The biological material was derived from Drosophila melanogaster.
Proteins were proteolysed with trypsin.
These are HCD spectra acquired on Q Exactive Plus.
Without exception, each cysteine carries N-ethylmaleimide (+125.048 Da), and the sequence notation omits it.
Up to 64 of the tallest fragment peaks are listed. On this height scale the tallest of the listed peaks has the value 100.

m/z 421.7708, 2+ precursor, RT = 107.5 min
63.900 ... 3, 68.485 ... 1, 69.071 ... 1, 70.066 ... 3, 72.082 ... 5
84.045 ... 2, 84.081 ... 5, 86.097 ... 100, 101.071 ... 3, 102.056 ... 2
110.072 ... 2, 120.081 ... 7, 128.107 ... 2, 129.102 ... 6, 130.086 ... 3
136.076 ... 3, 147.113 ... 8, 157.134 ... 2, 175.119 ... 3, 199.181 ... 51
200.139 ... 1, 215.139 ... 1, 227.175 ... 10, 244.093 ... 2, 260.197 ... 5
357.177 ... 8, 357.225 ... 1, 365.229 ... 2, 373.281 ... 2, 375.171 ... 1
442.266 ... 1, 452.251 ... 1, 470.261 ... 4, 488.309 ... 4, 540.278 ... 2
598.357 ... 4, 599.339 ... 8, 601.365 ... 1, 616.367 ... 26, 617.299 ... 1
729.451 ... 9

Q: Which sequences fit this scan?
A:
1. LIQDIIK (99%)

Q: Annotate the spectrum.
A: y1 = 147.113, y2 = 260.197, y3 = 373.281, y4 = 488.309, y5 = 616.367, y6 = 729.451, y6²⁺ = 365.229, b2 = 227.175, b4 = 470.261, y1-H2O = 129.102, y1-NH3 = 130.086, y5-H2O = 598.357, y5-NH3 = 599.339, b4-H2O = 452.251, a2 = 199.181, a4 = 442.266, internal-QD = 244.093, internal-IQD = 357.177, imm Q-NH3 = 84.045, imm K-NH3 = 84.081, imm L/I = 86.097, imm Q = 101.071